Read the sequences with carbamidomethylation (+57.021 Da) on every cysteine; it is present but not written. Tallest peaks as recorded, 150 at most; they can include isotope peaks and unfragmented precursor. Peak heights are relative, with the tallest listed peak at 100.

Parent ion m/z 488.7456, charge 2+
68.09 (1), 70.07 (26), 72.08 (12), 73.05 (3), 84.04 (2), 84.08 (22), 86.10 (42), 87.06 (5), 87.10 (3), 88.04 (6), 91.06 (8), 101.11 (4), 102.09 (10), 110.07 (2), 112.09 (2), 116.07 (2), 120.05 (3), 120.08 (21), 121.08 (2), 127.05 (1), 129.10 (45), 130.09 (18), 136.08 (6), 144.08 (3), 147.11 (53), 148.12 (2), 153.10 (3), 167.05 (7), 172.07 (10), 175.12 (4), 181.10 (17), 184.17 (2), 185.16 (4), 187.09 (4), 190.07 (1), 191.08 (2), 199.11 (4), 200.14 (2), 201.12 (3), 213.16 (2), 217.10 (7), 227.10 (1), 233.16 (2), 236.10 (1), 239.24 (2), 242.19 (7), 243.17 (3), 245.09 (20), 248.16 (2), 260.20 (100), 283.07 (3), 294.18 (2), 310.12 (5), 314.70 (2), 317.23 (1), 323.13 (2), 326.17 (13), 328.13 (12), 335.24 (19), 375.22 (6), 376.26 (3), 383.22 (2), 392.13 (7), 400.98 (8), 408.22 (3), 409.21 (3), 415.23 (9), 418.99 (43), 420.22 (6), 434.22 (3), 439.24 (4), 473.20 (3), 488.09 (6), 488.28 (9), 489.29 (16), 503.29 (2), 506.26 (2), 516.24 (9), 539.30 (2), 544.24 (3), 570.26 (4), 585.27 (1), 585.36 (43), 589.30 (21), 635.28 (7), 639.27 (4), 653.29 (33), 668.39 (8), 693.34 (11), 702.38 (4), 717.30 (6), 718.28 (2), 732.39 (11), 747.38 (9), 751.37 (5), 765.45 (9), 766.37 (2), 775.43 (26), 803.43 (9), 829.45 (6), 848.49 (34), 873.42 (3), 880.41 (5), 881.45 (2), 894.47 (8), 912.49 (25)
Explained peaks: 70.07: immonium P, 84.08: immonium K-NH3, 86.10: immonium L/I, 87.10: immonium L/I isotope, 88.04: immonium D, 101.11: immonium K, 120.05: a1, 129.10: y1-H2O, 130.09: y1-NH3, 147.11: y1, 148.12: y1 isotope, 181.10: b2-CH4SO, 217.10: a2, 242.19: y2-H2O, 243.17: y2-NH3, 245.09: b2, 260.20: y2, 326.17: PID internal, 328.13: b3-CH4SO, 375.22: y3, 392.13: b3, 415.23: y7++, 473.20: M(+15.99)PID internal, 570.26: PM(+15.99)PID internal, 585.36: y5, 653.29: b6-CH4SO, 668.39: y6-CH4SO, 717.30: b6, 732.39: y6, 765.45: y7-CH4SO, 829.45: y7
Best match: M(+15.99)PM(+15.99)PIDLK (near certain, 99%)
Chemical formula: C42H73N9O13S2
Calculated mass: 975.4769 Da
Explained intensity: 54%
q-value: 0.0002
Stretches of unproven order: P4-I5

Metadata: The specimen is from Flavobacterium johnsoniae. Experimental condition: strain: CJ1827 (streptomycin-resistant derivative of ATCC 17061); material: cell lysate; medium: Casitone Yeast Extract (CYE); extract: anti-GFP co-immunoprecipitation after DSSO cross-linking. Protein digestion was performed with trypsin. What were the spectra measured on? Q Exactive Plus. Fragment peaks have been charge-reduced to 1+ wherever their charge could be determined.